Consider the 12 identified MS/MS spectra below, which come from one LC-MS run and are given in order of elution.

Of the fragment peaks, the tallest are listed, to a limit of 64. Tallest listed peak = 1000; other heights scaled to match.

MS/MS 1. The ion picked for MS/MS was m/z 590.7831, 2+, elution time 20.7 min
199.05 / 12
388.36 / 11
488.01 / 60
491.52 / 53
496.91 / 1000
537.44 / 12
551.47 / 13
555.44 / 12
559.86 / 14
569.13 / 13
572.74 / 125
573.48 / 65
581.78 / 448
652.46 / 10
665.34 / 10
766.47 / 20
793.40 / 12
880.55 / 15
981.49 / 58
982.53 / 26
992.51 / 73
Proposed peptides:
* STPENTYNVR [99%]
Identified fragments:
y3: 388.36
y8-H2O++: 488.01
y8++: 496.91
y4: 551.47
precursor-H2O++: 581.78
y6: 766.47
b7: 793.40
y8: 992.51

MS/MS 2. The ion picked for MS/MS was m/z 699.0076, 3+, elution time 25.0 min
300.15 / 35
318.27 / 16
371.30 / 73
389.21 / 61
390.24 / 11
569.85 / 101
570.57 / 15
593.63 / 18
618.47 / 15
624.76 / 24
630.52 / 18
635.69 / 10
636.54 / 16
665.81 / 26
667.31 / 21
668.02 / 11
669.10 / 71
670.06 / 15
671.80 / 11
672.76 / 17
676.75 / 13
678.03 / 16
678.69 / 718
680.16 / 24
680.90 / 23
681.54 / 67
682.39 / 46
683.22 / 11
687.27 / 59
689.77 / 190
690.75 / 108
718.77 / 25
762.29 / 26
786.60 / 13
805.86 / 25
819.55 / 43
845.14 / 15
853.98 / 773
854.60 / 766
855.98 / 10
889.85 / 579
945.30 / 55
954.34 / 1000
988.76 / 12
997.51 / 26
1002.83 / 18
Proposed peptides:
* TSEAPSSVTTTTEEEKGNVK [90%]
Identified fragments:
b3-H2O: 300.15
b4: 389.21
b4 iso1: 390.24
y16+++: 569.85
y12++: 669.10
y16++: 853.98
y17++: 889.85
y18++: 954.34
y19++: 997.51

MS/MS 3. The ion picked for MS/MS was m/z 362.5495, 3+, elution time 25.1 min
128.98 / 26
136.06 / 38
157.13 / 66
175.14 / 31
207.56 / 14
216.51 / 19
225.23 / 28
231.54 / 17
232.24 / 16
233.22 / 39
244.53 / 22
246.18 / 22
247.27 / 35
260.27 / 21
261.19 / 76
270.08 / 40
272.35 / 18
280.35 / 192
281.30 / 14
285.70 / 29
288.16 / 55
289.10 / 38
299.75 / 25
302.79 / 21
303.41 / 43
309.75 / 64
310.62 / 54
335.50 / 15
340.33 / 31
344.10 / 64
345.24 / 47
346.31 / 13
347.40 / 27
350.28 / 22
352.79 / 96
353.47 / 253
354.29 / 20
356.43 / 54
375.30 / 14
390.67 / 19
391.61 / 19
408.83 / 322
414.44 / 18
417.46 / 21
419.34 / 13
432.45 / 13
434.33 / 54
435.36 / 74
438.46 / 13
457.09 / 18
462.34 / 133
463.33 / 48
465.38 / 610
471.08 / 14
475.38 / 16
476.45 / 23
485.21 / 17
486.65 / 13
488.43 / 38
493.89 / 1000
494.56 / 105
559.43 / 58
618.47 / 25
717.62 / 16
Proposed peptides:
* VGLVVGEEKR [99%]
Identified fragments:
y1: 175.14
b3: 270.08
y5++: 309.75
y7++: 408.83
y8++: 465.38
y9++: 493.89
y5: 618.47

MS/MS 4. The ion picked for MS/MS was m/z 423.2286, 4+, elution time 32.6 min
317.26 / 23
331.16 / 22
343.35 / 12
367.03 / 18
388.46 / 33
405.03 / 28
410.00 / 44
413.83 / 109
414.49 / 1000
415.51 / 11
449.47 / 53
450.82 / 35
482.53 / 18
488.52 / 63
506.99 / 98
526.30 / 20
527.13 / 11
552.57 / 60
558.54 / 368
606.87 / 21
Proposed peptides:
* QVLHTVDDHAIQVSK [90%]
Identified fragments:
y8++: 449.47
y9++: 506.99
b10++: 558.54

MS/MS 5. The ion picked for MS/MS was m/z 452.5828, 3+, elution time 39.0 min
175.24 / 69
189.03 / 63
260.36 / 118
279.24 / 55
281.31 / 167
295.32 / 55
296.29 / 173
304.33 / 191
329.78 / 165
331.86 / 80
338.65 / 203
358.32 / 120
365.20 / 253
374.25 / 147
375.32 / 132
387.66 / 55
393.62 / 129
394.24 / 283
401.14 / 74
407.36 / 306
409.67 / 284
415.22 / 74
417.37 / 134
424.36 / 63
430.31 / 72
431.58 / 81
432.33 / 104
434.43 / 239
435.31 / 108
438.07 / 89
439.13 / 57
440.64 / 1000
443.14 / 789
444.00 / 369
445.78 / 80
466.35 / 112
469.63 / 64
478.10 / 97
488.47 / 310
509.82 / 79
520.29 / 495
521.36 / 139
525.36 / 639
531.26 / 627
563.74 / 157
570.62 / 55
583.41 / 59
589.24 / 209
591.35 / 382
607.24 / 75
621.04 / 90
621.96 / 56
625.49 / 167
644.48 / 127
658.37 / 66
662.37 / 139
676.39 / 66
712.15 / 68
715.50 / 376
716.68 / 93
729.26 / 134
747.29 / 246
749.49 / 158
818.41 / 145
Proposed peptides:
* EQHVISAALYPK [98%]
Identified fragments:
y5++: 296.29
b5++: 304.33
y6++: 331.86
b7-H2O++: 374.25
y3: 407.36
b9-H2O++ or a4: 466.35
y4: 520.29
y4 iso1: 521.36
b5-H2O: 589.24
y5: 591.35
b5: 607.24
y6: 662.37
b6-H2O: 676.39
y7: 749.49

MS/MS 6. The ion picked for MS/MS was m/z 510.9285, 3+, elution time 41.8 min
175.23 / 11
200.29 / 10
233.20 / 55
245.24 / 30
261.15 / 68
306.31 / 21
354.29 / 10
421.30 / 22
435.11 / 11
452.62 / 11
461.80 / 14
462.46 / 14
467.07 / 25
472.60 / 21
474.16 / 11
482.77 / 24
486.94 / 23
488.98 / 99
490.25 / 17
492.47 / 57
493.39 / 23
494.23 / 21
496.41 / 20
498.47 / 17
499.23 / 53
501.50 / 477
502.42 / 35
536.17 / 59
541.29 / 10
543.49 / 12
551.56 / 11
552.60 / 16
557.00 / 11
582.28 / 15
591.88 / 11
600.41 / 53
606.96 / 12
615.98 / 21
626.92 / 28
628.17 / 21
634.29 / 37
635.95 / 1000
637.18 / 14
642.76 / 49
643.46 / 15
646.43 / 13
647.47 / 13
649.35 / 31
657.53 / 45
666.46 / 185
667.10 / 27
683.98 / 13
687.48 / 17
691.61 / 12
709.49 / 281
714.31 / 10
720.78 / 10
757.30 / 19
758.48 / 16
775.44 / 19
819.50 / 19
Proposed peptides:
* IFASDEYESTLKK [99%]
Identified fragments:
a2: 233.20
y4++: 245.24
b2: 261.15
y8++: 499.23
y10++: 600.41
y11++: 635.95
y12++: 709.49

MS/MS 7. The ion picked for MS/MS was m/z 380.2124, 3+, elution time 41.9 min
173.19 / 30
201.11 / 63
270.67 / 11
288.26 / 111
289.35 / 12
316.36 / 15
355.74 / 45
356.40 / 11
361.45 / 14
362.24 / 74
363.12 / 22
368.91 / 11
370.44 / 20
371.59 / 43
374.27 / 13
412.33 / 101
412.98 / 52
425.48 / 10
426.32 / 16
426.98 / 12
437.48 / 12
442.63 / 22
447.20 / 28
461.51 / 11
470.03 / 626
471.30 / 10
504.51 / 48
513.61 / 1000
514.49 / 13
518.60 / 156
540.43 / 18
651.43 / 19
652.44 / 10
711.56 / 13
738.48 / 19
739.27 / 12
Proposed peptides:
* ISDIGLHDLR [99%]
Identified fragments:
a2: 173.19
b2: 201.11
y2: 288.26
y6++: 355.74
y7++: 412.33
y8++: 470.03
y9-H2O++: 504.51
y9++: 513.61

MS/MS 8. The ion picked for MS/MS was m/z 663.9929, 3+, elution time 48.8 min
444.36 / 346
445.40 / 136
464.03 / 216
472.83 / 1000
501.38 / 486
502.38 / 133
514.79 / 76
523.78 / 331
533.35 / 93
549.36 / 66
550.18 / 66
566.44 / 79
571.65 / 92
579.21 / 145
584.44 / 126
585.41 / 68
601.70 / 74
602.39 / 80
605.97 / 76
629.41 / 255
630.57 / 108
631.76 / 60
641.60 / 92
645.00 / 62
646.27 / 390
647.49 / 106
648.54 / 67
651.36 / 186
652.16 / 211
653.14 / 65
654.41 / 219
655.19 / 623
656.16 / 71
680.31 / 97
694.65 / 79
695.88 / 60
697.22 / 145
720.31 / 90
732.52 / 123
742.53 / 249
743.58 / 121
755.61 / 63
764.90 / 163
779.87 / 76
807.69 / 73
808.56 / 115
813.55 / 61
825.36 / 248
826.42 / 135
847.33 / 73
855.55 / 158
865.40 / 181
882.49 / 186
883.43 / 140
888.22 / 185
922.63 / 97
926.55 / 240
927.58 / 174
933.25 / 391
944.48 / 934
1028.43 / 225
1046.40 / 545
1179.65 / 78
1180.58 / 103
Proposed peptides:
* TQTTVASEDIPNSLADAEK [90%]
Identified fragments:
y9++: 472.83
b10-H2O++: 514.79
b10++: 523.78
y5: 533.35
b6: 602.39
b12++: 629.41
y6: 646.27
y12++: 651.36
y13++: 694.65
b14-H2O++: 720.31
b15++: 764.90
y15++: 779.87
b16-H2O++: 813.55
y8: 847.33
b18++: 922.63
b9: 933.25
y9: 944.48
b10-H2O: 1028.43
b10: 1046.40

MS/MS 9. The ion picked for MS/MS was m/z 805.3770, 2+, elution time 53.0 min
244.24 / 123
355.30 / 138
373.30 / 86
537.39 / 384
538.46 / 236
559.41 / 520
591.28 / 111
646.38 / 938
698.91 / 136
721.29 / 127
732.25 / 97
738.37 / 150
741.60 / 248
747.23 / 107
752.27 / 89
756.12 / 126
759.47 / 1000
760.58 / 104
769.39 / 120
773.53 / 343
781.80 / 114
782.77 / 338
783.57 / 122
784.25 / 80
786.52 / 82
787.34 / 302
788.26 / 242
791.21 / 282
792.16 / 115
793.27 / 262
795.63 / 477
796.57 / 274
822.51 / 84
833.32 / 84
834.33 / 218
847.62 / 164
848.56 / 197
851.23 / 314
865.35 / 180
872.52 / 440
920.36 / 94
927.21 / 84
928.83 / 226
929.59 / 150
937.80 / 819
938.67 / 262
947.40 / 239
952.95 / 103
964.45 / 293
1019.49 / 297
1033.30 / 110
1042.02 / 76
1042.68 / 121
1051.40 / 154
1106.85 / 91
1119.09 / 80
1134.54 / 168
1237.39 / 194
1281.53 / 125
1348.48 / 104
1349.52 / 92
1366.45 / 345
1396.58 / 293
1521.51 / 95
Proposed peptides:
* VNDM[Oxidation]DFILSGEEPK [99%]
Identified fragments:
y2: 244.24
y3: 373.30
y5: 559.41
b5: 591.28
y6: 646.38
y12++: 698.91
b6-NH3: 721.29
b6: 738.37
y13++: 756.12
y7: 759.47
y7 iso1: 760.58
b7-H2O: 833.32
b7-NH3: 834.33
b7: 851.23
y8: 872.52
b8-NH3: 947.40
b8: 964.45
y9: 1019.49
b9: 1051.40
y10: 1134.54
b11: 1237.39
y11: 1281.53
b12-H2O: 1348.48
b12: 1366.45
y12: 1396.58

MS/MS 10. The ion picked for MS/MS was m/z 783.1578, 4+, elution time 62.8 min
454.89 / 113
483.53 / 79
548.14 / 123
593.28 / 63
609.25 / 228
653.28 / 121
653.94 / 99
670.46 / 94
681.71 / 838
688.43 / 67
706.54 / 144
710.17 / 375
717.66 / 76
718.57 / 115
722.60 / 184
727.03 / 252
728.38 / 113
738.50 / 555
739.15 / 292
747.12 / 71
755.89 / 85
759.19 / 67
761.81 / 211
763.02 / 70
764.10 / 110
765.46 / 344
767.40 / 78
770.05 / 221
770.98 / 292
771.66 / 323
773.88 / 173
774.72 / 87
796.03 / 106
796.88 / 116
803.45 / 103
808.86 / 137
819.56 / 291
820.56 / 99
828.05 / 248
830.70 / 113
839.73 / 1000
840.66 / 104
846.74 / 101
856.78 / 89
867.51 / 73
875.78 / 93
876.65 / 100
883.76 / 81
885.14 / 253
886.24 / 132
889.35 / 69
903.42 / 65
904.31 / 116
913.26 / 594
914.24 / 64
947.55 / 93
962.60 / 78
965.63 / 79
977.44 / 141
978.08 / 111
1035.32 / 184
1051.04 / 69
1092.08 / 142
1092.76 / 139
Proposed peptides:
* EHVVQLLQNDEFSDGGPGLEPVQIKPQR [99%]
Identified fragments:
y8++: 483.53
b5: 593.28
b11++: 653.28
y12++: 681.71
b6-H2O: 688.43
b6: 706.54
y13++: 710.17
b12++: 727.03
y14++: 738.50
y15++: 796.03
b7: 819.56
b7 iso1: 820.56
b14++: 828.05
y16++: 839.73
b15++: 856.78
b16++: 885.14
y24+++: 889.35
y17++: 913.26
b8: 947.55
y8: 965.63
y18++: 977.44
y19++: 1035.32
y20++: 1092.08

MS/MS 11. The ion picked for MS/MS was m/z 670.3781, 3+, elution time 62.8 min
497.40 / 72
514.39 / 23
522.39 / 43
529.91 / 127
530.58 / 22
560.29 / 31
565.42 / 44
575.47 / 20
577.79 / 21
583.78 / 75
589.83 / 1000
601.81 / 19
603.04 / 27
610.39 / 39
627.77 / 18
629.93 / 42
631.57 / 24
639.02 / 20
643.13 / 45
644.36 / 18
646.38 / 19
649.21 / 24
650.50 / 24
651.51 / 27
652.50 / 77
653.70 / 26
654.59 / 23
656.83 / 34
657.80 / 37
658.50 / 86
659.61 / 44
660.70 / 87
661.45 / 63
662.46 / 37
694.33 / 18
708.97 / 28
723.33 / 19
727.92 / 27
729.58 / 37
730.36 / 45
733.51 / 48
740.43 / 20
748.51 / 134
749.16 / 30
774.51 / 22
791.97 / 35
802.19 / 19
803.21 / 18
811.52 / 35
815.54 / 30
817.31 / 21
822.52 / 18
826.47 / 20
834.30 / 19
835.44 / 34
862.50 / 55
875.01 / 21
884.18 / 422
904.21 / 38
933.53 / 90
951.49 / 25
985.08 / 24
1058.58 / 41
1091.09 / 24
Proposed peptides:
* EIPSSPIKVPVEASIDLSK [99%]
Identified fragments:
b5: 514.39
y10++: 529.91
y17+++: 589.83
y7: 733.51
y14++: 748.51
y8: 862.50
y17++: 884.18
b9-H2O: 933.53
b9: 951.49
y10: 1058.58

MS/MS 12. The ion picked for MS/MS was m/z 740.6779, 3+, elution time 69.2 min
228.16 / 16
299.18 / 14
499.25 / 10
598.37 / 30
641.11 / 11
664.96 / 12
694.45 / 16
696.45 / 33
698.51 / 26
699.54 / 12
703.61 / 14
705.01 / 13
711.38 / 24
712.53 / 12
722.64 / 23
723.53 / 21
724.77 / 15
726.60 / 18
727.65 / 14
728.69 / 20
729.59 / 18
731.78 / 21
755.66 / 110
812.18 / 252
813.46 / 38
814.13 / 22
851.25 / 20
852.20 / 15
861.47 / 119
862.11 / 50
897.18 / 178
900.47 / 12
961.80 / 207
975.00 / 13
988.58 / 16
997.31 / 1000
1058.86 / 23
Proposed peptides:
* NIAEAVINDADEFDGEEGRR [90%]
Identified fragments:
b6: 598.37
y12++: 698.51
b7: 711.38
b7 iso1: 712.53
y13++: 755.66
y14++: 812.18
y15++: 861.47
y16++: 897.18
y17++: 961.80
y18++: 997.31

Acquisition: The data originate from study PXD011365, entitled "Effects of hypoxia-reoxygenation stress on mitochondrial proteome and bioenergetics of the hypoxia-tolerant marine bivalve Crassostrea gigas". Sampled organism(s): Magallana gigas. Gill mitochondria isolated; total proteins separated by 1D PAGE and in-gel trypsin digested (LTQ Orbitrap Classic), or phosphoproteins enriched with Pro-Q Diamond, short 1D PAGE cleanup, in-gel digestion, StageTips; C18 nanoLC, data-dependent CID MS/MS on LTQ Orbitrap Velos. The protease used was trypsin. For these spectra the fragmentation method was CID. Fragment tolerance: 0.5 m/z.